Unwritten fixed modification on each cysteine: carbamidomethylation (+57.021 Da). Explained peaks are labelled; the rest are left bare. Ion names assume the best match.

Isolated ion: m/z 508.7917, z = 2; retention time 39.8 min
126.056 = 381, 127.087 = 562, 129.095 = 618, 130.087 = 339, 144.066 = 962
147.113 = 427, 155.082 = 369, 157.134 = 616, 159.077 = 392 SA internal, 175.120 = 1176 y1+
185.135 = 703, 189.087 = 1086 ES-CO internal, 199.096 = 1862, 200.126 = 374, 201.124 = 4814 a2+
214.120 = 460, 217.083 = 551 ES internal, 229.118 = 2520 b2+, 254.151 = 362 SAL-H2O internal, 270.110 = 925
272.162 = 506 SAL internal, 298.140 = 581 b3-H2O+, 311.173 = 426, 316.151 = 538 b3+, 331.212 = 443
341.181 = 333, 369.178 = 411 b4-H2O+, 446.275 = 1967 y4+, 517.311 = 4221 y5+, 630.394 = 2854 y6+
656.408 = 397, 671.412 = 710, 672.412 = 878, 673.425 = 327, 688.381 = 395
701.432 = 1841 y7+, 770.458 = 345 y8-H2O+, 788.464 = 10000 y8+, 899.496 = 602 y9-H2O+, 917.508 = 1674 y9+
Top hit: VESALASIAR 0.99
Formula: C43H77N13O15
Calculated monoisotopic mass: 1015.5662 Da
Share of listed intensity explained: 74%
Bonds covered: 7 of 9
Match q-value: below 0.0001
Protein match: Molybdopterin-synthase adenylyltransferase (moeB, Q57G07)
Residues: 95-104
Taxon: Brucella abortus
Residues whose order the peaks leave open: S7-A9

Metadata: The sample was sourced from Brucella abortus. Experimental condition: strain: 104-M; material: cells. Peptides were generated by digestion with trypsin. Tandem mass spectra were obtained on Q Exactive.